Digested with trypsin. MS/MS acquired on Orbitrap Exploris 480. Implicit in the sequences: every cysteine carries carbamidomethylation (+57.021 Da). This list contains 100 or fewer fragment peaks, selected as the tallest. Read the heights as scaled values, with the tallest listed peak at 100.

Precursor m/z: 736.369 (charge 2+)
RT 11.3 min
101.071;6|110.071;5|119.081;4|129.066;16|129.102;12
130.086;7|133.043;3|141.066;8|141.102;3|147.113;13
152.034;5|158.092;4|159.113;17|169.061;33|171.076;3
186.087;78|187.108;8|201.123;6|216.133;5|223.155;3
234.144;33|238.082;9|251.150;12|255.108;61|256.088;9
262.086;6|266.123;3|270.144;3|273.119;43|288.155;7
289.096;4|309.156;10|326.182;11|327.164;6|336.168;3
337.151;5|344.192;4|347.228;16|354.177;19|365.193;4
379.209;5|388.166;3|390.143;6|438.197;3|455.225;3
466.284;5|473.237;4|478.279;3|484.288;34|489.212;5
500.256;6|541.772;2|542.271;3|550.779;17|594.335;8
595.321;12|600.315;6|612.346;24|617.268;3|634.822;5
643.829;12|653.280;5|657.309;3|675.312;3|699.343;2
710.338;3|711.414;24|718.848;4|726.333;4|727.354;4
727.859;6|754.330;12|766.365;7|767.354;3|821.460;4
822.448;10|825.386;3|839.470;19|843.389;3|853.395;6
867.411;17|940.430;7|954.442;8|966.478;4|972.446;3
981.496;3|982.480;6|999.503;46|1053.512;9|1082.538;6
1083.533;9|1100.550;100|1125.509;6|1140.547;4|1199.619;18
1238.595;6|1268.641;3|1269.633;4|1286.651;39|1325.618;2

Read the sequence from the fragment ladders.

Neutral precursor mass: 1470.723 Da, from m/z 736.369 at charge 2+.

y-ion ladder, read starting at the C-terminus, from H2O plus a proton (19.018):
y1 147.113: +128.095 = K
y2 234.144: +87.031 = S
y3 347.228: +113.084 = L/I
y4 484.288: +137.060 = H
y5 612.346: +128.058 = Q
y6 711.414: +99.068 = V
y7 839.470: +128.056 = Q
y8 999.503: +160.033 = C(+57.02)
y9 1100.550: +101.047 = T
y10 1199.619: +99.069 = V
y11 1286.651: +87.032 = S
Subtract the last y ion from the whole peptide (MH+): 185.08 = a gap (could be A + N, or G + Q, in either order)

From the N-terminus, the b series, with one proton (1.007) as its origin:
b2 186.087: +185.080 = a gap (could be A + N, or G + Q, in either order)
b3 273.119: +87.032 = S
b5 473.237: +200.118 = a gap (could be L/I + S, or T + V, in either order)
b 1125.509: +652.272 = a gap (residues unknown)
b 1238.595: +113.086 = L/I
b 1325.618: +87.023 = S
From the end of the b ladder to the whole peptide (MH+, less water): 128.10 = K

Putting the steps together: (185.080 Da)SVTCQVQHLSK. This is not a full sequence. Mass does not tell L from I, so L stands for either.

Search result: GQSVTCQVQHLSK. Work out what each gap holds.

The gap of 185.080 is GQ, calculated 185.080.
Total: 1470.725 Da calculated, 1470.723 Da from the precursor.

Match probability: 99%
Assigned peaks: 101.071 -> immonium Q, 110.071 -> immonium H, 129.102 -> y_1-18, 130.086 -> y_1-17, 133.043 -> immonium C(cam), 147.113 -> y_1, 158.092 -> a_2, 159.113 -> int SV-28, 169.061 -> b_2-17, 186.087 -> b_2, 187.108 -> int SV, 201.123 -> int VT, 216.133 -> y_2-18, 223.155 -> int HL-28, 234.144 -> y_2, 251.150 -> int HL, 255.108 -> b_3-18, 262.086 -> int TC, 266.123 -> int QH, 270.144 -> int SVT-18, 273.119 -> b_3, 288.155 -> int SVT, 289.096 -> int CQ, 347.228 -> y_3, 354.177 -> b_4-18, 365.193 -> int VQH, 379.209 -> int QHL, 388.166 -> int CQV, 390.143 -> int TCQ, 455.225 -> b_5-18, 473.237 -> b_5, 478.279 -> int VQHL, 484.288 -> y_4, 489.212 -> int VTCQ, 500.256 -> y_8(2+), 541.772 -> y_9-18(2+), 550.779 -> y_9(2+), 594.335 -> y_5-18, 595.321 -> y_5-17, 600.315 -> y_10(2+), 612.346 -> y_5, 634.822 -> y_11-18(2+), 643.829 -> y_11(2+), 699.343 -> y_12-17(2+), 711.414 -> y_6, 727.859 -> prec-17(2+), 821.460 -> y_7-18, 822.448 -> y_7-17, 839.470 -> y_7, 981.496 -> y_8-18, 982.480 -> y_8-17, 999.503 -> y_8, 1082.538 -> y_9-18, 1083.533 -> y_9-17, 1100.550 -> y_9, 1125.509 -> b_10, 1199.619 -> y_10, 1238.595 -> b_11, 1268.641 -> y_11-18, 1269.633 -> y_11-17, 1286.651 -> y_11, 1325.618 -> b_12